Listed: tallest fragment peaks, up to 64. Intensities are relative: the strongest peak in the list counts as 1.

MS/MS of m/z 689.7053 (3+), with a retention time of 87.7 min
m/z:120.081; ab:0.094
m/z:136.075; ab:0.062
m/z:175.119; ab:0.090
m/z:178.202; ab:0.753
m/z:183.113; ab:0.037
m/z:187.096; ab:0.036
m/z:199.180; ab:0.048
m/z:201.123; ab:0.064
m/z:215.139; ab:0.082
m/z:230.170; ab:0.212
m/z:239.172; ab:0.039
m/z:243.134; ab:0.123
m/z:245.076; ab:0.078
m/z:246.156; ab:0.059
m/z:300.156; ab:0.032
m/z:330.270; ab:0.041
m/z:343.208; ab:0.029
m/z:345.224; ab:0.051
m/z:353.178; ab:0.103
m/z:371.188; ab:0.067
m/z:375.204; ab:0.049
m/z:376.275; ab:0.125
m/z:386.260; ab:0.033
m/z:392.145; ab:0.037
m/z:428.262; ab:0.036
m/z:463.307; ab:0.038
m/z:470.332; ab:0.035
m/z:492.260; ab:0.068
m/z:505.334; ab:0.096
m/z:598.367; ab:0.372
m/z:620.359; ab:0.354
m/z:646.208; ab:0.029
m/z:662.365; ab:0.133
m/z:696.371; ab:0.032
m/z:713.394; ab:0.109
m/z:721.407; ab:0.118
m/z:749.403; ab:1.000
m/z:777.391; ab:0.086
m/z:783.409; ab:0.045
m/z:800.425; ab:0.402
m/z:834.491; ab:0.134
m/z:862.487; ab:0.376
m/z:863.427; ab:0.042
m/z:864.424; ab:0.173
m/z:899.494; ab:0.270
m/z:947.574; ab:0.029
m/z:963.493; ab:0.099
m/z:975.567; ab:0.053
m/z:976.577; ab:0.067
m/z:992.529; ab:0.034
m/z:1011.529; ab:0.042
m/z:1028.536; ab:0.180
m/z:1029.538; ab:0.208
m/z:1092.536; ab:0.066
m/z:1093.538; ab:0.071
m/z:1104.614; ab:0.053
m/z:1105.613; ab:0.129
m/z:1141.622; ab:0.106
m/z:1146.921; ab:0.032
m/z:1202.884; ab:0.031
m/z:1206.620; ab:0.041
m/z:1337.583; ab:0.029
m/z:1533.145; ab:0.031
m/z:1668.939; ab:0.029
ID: K(+229.16)FDEILEVSDGIM(+15.99)VAR
Assignment confidence: 0.99
PTMs: a TMT 6/10/11-plex tag on K1 and oxidation on M13; Elemental formula: C88[13C]4H152N21[15N]O29S; Error: +1.0 ppm; Share of listed intensity explained: 69%; Cleavages seen: 13 of 15; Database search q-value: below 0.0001; From protein: Pyruvate kinase (Pklr, G3X925); Position in protein: 322-337; Neutral mass: 2066.094 Da; Order taken from the database: K1-F2, G11-I12
Fragment matches:
b4 749.403
y8-CH4SO 800.425
b5 862.487
y6-CH4SO 598.367
b3 620.359
y9-CH4SO 899.494
tag ion 230.170
y10-CH4SO isotope 1029.538
y10-CH4SO 1028.536
y8 864.424
a5 834.491
y6 662.365
a4 721.407
y7-CH4SO 713.394
y11-CH4SO 1141.622
y9 963.493
b2 505.334
immonium F 120.081
y1 175.119
y7 777.391
y10 isotope 1093.538
y4 492.260
y10 1092.536
y2 246.156
b7 1104.614
b6 975.567
y3 345.224
b4++ 375.204
a1 330.270
int(FDE) 392.145
y4-CH4SO 428.262
a6 947.574

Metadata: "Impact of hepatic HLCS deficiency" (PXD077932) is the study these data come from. Sample source (organism): Mus musculus. Experimental condition: run type: fraction series; material: liver; genotype: Hlcs floxed; time: 24 h fasted; tmt mix: eGFP-injected control and iCre-injected Hlcs liver knockout; fraction: 14. Digestion: trypsin. Data were collected with HCD fragmentation on Orbitrap Fusion Lumos.